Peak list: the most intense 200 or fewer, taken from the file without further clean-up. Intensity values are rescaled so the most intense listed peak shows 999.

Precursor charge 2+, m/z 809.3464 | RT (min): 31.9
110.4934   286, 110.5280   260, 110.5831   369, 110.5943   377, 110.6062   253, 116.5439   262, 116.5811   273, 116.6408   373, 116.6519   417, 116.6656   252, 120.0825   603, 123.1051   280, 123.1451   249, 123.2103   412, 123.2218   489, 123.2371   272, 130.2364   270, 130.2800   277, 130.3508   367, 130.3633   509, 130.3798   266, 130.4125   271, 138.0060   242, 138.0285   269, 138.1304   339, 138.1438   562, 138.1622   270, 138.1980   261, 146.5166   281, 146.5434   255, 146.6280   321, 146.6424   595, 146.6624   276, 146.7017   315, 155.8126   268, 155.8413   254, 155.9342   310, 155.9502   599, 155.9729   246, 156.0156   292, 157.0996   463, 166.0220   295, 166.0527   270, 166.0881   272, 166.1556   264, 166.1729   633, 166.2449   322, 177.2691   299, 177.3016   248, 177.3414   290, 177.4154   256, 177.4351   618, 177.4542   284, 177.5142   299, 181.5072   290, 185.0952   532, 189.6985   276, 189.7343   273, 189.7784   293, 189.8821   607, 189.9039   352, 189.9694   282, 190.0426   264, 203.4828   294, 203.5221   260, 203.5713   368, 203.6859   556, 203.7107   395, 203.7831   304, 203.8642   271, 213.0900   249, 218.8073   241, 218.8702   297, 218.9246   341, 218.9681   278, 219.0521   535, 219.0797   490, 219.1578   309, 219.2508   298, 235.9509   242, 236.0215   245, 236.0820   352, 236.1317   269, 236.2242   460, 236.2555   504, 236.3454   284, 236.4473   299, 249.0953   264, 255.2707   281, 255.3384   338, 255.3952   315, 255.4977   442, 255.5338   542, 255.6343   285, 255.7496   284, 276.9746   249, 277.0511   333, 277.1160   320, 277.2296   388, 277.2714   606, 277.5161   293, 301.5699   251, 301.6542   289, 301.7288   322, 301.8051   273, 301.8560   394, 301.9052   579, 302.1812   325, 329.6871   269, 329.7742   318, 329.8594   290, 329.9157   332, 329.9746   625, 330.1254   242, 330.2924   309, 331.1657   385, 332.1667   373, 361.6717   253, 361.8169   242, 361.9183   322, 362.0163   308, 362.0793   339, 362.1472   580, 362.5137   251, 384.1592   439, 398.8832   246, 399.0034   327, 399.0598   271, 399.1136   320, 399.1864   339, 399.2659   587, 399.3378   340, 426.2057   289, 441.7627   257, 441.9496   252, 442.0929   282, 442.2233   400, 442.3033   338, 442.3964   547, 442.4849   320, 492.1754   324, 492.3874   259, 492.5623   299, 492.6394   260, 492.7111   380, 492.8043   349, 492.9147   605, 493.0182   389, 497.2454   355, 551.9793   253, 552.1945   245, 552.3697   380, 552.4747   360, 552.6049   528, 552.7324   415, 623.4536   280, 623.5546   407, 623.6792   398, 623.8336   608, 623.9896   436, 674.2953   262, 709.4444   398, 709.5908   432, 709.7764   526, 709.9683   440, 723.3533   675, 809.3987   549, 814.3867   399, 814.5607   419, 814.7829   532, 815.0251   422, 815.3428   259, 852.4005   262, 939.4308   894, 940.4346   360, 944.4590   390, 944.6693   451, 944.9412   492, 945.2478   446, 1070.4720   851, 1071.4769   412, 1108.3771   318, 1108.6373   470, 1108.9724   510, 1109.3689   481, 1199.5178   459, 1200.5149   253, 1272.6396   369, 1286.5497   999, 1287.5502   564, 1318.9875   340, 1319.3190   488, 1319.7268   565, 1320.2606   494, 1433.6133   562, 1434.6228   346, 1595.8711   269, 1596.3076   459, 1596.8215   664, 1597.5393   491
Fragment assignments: 723.3533 = y6; 852.4005 = y7; 939.4308 = y8; 1070.4720 = y9; 1199.5178 = y10; 1286.5497 = y11; 1433.6133 = y12; 185.0952 = b2; 157.0996 = a2; 120.0825 = immonium F; 940.4346 = y8 iso1; 1071.4769 = y9 iso1; 1200.5149 = y10 iso1; 1287.5502 = y11 iso1; 1434.6228 = y12 iso1
Proposed sequence: SPFSEMSEGSEFQR (90%)
Mods: none | Theoretical neutral mass: 1616.6777 Da | Mass error: +0.3 ppm | Bonds covered: 7 of 13 | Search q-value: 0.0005 | Source protein: 2-oxoglutarate dehydrogenase, mitochondrial (Ogdh1, A8JNU6) | Position in protein: 862-875 | Precursor neutral mass: 1616.678 Da | Residues whose order the peaks leave open: S1-P2, G9-R14

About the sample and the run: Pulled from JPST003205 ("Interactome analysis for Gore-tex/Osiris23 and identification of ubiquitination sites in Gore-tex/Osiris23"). Taxonomy: Drosophila melanogaster. Recorded for this sample: strain: Schneider 2 (S2) cells; material: cultured cells; medium: Sf-900II serum-free medium. Peptides were produced with trypsin as the protease.